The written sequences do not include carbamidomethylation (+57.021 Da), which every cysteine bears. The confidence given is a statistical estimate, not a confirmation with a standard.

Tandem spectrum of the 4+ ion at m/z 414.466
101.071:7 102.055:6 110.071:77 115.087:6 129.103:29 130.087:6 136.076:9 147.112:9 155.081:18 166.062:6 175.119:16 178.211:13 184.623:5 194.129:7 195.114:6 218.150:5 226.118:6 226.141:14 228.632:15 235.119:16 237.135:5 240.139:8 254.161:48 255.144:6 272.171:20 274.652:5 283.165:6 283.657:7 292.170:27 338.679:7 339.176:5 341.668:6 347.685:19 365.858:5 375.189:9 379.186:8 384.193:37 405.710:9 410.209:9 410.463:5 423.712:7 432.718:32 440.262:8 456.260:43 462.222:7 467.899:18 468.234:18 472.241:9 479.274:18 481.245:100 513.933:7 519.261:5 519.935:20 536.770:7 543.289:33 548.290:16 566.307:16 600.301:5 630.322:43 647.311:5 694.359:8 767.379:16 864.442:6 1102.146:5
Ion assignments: 175.119 -> y1 +R, 272.171 -> y2 +P, 456.260 -> y4 +PS, 228.632 -> y4++, 543.289 -> y5 +S, 630.322 -> y6 +S, 767.379 -> y7 +H, 384.193 -> y7++, 864.442 -> y8 +P, 432.718 -> y8++, 481.245 -> y9++ +P, 467.899 -> y13+++, 519.935 -> y14+++ +R, 254.161 -> b2 +PR, 479.274 -> b4 +PQ, 240.139 -> b4++, 566.307 -> b5 +S, 283.657 -> b5++, 694.359 -> b6 +Q, 347.685 -> b6++, 600.301 -> b11++, 255.144 -> y2-NH3, 375.189 -> y7-H2O++, 423.712 -> y8-H2O++, 472.241 -> y9-H2O++, 536.770 -> y10-NH3++, 237.135 -> b2-NH3, 548.290 -> b5-H2O, 274.652 -> b5-H2O++, 338.679 -> b6-H2O++, 339.176 -> b6-NH3++, 410.209 -> parent-NH3++++, 195.114 -> internal PP, 226.118 -> internal PQ, 235.119 -> internal PH, 101.071 -> Q immonium, 110.071 -> H immonium, 410.463 -> parent-NH3++++ iso1, 468.234 -> y13+++ iso1
Suggested sequence: PRPQSQPPHSSPSPR
Certainty: 99%
Next best: none
Modifications: none
Formula: C70H111N25O22
Explained intensity: 76%
Bonds covered: 12 of 14
Neutral mass: 1653.835 Da
Stretches of unproven order: P3-Q4, P12-S13

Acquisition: Conditions of this sample: run type: standard; material: synthetic tryptic peptide pool. The fragmentation method was HCD, and the measurements were made on Orbitrap Fusion ETD. The sample consists of synthetic peptides.